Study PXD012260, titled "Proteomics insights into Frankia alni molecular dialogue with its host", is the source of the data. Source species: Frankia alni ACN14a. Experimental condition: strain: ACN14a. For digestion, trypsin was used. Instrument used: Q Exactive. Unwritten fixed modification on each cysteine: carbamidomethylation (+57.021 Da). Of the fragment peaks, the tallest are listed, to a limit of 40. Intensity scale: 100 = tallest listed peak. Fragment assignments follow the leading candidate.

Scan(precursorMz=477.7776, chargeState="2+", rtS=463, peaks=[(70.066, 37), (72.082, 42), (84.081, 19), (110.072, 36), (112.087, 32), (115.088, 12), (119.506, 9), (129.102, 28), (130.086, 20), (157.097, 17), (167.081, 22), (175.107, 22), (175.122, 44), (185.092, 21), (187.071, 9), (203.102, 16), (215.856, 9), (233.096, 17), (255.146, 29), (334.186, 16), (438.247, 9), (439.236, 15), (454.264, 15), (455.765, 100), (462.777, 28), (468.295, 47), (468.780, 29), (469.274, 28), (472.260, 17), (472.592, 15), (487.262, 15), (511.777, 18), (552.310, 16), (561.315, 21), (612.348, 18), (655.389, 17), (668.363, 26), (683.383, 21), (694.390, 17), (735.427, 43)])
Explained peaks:
- y(4), 468.295
- b(2), 203.102
- b(5), 487.262
- b(7), 683.383
- y(2)-NH3, 255.146
- y(7)-NH3, 735.427
- b(2)-H2O, 185.092
- a(2), 175.107
- a(7), 655.389
- P immonium, 70.066
- V immonium, 72.082
- R-NH3 immonium, 112.087
Suggested sequence: TTGARPVPR, probability 99%
Modifications: none | Elemental formula: C40H71N15O12 | Calculated mass: 953.5407 Da | Error: -0.0 ppm | Matched intensity: 35% | Backbone bonds with an ion: 3 of 8 | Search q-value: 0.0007 | From protein: Large ribosomal subunit protein uL5 (rplE, Q0RRQ9) | Protein positions: 9-17 | Species: Frankia alni | Precursor neutral mass: 953.541 Da